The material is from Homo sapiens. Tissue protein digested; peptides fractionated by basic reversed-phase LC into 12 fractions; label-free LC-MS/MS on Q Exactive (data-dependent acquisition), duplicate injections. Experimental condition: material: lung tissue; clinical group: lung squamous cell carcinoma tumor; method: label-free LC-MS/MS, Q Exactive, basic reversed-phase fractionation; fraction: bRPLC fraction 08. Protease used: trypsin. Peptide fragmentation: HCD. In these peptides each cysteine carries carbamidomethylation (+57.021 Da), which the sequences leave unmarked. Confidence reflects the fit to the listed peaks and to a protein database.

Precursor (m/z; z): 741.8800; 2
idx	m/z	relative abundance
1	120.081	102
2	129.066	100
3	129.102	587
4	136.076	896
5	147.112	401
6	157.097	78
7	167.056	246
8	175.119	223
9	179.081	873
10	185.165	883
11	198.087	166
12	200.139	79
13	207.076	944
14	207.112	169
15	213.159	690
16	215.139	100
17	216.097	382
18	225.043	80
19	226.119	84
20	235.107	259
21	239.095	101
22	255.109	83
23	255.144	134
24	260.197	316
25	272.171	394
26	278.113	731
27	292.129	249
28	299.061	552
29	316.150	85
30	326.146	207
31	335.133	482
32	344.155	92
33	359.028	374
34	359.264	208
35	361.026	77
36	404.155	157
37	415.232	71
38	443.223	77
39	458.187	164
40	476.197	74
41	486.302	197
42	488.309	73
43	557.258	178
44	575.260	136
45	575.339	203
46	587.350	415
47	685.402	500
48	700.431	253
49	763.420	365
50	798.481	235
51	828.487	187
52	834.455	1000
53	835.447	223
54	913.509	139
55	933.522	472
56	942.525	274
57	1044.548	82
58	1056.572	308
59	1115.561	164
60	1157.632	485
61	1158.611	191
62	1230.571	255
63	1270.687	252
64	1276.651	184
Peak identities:
147.112,y1 +K
260.197,y2 +L
359.264,y3 +V
488.309,y4 +E
575.339,y5 +S
763.420,y7 +ST
834.455,y8 +A
933.522,y9 +V
207.076,b1 +(carb)-Y
278.113,b2 +A
335.133,b3 +G
129.102,y1-H2O
1044.548,y10-NH3
404.155,b4-H2O
179.081,a1
198.087,internal-AGS-H2O
216.097,internal-AGS
316.150,internal-SEV
344.155,internal-AGSQ
136.076,imm Y
Putative peptide: (carb)-YAGSQVASTSEVLK (confidence 90%)
Formula: C63H103N17O24
Monoisotopic mass: 1481.7362 Da
Mass error: +6.2 ppm
Intensity explained: 45%
Bond coverage: 11 of 13
Species: Homo sapiens
Order not shown by the fragments: S4-Q5, S8-T9